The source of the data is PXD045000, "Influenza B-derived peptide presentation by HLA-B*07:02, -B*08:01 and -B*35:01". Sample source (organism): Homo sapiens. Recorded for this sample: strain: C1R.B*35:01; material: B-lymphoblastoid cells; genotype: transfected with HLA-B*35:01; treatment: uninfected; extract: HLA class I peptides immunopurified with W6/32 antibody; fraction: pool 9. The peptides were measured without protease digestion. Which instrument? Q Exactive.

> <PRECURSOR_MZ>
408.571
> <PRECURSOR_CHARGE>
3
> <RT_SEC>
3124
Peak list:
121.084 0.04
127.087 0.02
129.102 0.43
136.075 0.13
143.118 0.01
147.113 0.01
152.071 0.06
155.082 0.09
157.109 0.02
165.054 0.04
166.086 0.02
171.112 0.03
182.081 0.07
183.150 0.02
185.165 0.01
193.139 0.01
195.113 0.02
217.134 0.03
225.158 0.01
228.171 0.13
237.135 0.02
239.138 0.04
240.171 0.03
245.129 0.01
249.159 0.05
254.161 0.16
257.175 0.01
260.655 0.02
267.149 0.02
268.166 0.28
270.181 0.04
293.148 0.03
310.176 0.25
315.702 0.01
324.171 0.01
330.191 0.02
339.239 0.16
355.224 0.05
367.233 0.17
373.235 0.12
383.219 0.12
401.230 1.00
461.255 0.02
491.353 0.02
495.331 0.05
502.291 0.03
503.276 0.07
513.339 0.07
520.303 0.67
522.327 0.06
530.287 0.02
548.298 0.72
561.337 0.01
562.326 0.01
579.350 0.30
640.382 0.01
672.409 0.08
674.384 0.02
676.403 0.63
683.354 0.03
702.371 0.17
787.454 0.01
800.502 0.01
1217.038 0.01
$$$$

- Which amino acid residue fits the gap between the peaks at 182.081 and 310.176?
  gap=128.095; residue=lysine (K); residue mass=128.095

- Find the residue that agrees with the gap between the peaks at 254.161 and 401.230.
  Observed 147.069, residue mass 147.068, matched to phenylalanine (F).

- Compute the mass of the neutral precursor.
  Result 1222.691 Da; calc: (m/z − 1.00728) × 3.

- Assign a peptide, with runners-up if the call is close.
  RPFFPGLVKY, 0.99

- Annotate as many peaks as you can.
  - 182.081: y1
- 310.176: y2
- 522.327: y4
- 579.350: y5
- 676.403: y6
- 254.161: b2
- 401.230: b3
- 548.298: b4
- 702.371: b6
- 293.148: y2-NH3
- 562.326: y5-NH3
- 330.191: y6-NH3++
- 237.135: b2-NH3
- 383.219: b3-H2O
- 530.287: b4-H2O
- 373.235: a3
- 520.303: a4
- 127.087: int. PG-CO
- 143.118: int. GL-CO
- 155.082: int. PG
- 171.112: int. GL
- 217.134: int. PF-CO
- 228.171: int. VK
- 245.129: int. PF
- 268.166: int. PGL
- 270.181: int. GLV
- 367.233: int. PGLV
- 495.331: int. PGLVK
- 136.075: imm(Y)

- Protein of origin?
  Putative nucleoside diphosphate kinase (NME2P1, O60361), residues 43 to 52; number of other genes with the same peptide: 1.

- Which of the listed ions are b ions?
  b2, b3, b4 and b6.

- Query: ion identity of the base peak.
  What appears at m/z 401.230 is b3, namely the first 3 residues (RPF), charge 1+.